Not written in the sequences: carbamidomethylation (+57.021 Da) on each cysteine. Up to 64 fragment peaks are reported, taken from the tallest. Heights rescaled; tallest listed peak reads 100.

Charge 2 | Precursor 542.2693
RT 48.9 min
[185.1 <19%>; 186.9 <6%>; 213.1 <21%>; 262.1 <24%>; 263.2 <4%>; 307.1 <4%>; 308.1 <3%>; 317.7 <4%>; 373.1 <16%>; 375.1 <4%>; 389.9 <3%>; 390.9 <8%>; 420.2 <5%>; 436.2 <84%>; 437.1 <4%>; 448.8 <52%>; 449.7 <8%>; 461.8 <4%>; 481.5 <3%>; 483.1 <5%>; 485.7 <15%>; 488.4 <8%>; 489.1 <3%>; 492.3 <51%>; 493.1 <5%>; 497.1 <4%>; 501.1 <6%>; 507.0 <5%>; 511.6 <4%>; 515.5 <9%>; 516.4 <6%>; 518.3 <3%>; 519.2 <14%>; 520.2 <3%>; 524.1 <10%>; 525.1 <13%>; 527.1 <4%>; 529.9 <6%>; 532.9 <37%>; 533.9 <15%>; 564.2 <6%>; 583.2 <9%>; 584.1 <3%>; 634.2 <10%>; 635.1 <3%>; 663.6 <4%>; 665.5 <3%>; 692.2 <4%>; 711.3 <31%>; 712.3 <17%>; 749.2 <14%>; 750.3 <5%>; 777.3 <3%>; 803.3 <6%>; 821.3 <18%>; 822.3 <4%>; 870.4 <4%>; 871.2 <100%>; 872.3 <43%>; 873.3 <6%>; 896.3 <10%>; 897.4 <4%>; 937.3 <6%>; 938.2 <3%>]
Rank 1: IVCGAYLCK, 0.99
Calculated mass: 1082.5253 Da
Error: -1.1 ppm
Explained intensity: 52%
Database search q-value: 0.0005
Peak annotations: 307.1 [y2], 420.2 [y3], 583.2 [y4], 711.3 [y6], 871.2 [y7], 436.2 [y7^2], 485.7 [y8^2], 213.1 [b2], 373.1 [b3], 501.1 [b5], 777.3 [b7], 937.3 [b8], 483.1 [b5-H2O], 185.1 [a2], 532.9 [p-H2O^2], 584.1 [y4 isotope], 712.3 [y6 isotope], 872.3 [y7 isotope], 938.2 [b8 isotope]

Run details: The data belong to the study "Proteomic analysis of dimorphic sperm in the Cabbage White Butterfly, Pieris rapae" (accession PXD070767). Organism(s): Pieris rapae rapae. The sample: health: wild-caught adult male. Proteins were proteolysed with trypsin. Tandem mass spectra were obtained on Orbitrap Fusion Lumos by means of CID fragmentation. Fragment masses are of low resolution, good to about 0.5 m/z.